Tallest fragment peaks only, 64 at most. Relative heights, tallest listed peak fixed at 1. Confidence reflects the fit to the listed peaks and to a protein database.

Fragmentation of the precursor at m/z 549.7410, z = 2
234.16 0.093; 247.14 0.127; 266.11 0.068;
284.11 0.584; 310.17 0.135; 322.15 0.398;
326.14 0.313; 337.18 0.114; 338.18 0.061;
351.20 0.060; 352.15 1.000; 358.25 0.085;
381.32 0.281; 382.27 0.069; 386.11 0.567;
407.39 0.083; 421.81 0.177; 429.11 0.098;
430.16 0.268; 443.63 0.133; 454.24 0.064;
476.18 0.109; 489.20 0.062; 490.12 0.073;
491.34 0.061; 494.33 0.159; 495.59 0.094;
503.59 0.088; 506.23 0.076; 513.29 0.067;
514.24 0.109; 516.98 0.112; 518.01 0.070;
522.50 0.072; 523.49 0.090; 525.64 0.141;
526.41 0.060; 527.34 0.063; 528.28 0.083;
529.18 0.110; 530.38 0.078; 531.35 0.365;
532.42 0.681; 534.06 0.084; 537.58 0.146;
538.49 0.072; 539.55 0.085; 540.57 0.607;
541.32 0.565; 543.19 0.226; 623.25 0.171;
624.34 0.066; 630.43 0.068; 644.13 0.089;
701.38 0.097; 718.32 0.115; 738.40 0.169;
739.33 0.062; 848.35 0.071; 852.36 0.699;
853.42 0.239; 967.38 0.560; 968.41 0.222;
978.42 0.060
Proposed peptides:
#1 MDNDEIFSK [0.99]
Molecular formula: C46H71N11O18S
Calculated monoisotopic mass: 1097.4699 Da
Precursor error: -2.3 ppm
Bonds covered: 7 of 8
Organism: Borreliella burgdorferi
Precursor neutral mass: 1097.467 Da
Residues whose order the peaks leave open: S8-K9
Peak assignments: 234.16: y_2 | 247.14: b_2 | 381.32: y_3 | 382.27: y_3 M+1 | 476.18: b_4 | 494.33: y_4 | 540.57: p-H2O²⁺ | 623.25: y_5 | 624.34: y_5 M+1 | 701.38: b_6-NH3 | 718.32: b_6 | 738.40: y_6 | 739.33: y_6 M+1 | 848.35: b_7-NH3 | 852.36: y_7 | 853.42: y_7 M+1 | 967.38: y_8 | 968.41: y_8 M+1

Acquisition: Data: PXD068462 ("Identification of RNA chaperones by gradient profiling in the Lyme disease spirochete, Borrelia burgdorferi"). The sample derives from Borreliella burgdorferi. Experimental condition: run type: fraction series; strain: B31-5A4; material: cell lysate; medium: BSK-II medium; extract: glycerol gradient 10-40% fraction; fraction: fraction 2. The proteins were cleaved with trypsin. The peptide ions were fragmented by CID; the mass spectrometer was LTQ Orbitrap Velos. Fragment m/z values are accurate only to about 0.5.